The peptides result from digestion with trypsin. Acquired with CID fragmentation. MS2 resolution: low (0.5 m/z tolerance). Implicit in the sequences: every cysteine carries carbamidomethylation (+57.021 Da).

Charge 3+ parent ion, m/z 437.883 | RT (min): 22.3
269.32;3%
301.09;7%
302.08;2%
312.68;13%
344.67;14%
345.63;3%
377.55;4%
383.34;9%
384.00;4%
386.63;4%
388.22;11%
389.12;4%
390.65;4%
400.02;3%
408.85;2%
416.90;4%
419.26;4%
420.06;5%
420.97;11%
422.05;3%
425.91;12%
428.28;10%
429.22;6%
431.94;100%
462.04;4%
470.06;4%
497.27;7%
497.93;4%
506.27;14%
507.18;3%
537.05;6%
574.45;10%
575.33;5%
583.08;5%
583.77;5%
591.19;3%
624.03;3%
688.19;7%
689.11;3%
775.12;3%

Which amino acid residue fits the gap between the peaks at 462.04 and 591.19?
A residue mass of 129.04, that of glutamate (E), matches the observed gap of 129.15.

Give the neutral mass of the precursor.
It is 1310.627 Da, since (m/z − 1.00728) × 3 gives that value.

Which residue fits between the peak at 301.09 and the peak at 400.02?
With a residue mass of 99.07, valine (V) matches the gap of 98.93.

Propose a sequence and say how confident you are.
YHVHSPESLDK
Estimated probability: 0.99
Competing matches: none in contention

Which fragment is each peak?
b_2: 301.09
b_5(2+): 312.68
y_6(2+): 344.67
b_10-18(3+) or y_10(3+): 383.34
y_7(2+): 388.22
b_3: 400.02
b_7(2+): 425.91
precursor-18(3+): 431.94
y_4: 462.04
y_9(2+): 506.27
b_4: 537.05
b_10-18(2+) or y_10(2+): 574.45
y_5: 591.19
b_5: 624.03
y_6: 688.19
y_6 M+1: 689.11
y_7: 775.12

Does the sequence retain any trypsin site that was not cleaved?
No site was missed.

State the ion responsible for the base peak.
The peak at m/z 431.94 comes from precursor-18(3+), that is, the whole peptide after loss of water.

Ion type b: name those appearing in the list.
b2, b3, b4, b5 and b7.